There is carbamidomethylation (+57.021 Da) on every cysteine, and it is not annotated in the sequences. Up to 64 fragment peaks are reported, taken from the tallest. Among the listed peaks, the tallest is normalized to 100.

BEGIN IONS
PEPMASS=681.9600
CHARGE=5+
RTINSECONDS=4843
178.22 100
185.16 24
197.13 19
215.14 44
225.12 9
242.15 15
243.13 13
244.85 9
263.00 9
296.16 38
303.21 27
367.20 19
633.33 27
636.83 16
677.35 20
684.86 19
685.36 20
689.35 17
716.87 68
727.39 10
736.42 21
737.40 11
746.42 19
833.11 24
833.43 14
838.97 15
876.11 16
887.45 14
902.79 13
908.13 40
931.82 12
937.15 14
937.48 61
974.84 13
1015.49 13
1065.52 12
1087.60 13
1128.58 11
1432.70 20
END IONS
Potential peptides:
1. EIAAVISPELEHLDK(gg)TLPTM(ox)NNLISQDKR (0.90)
Precursor mass error: +0.8 ppm
Cleavages seen: 9 of 28
From protein: E3 ubiquitin-protein ligase RNF213 (RNF213, Q63HN8)
Species: Homo sapiens
Observed mass: 3404.764 Da
Stretches of unproven order: E1-I2, A3-V5, P8-L17, P18-M20, N21-L23, S25-D27, K28-R29
Explained peaks: 215.14 is a2, 225.12 is b2-H2O, 242.15 is internal AAV, 243.13 is b2, 296.16 is b3-H2O, 303.21 is y2, 367.20 is b4-H2O, 633.33 is y5, 716.87 is y12^2+, 746.42 is y6, 887.45 is b23^3+, 908.13 is y22^3+, 937.15 is y23^3+, 974.84 is y24^3+, 1087.60 is y9, 1432.70 is y12

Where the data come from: Taxon: Homo sapiens. Experimental condition: strain: HEK293T; material: cells; genotype: mysterin ATPase mutant (K2426A/K2775A) overexpression; extract: K-ε-GG ubiquitin remnant peptide enrichment. Cleaved with trypsin. The measurements used Orbitrap Fusion Lumos as the mass spectrometer and HCD for fragmentation.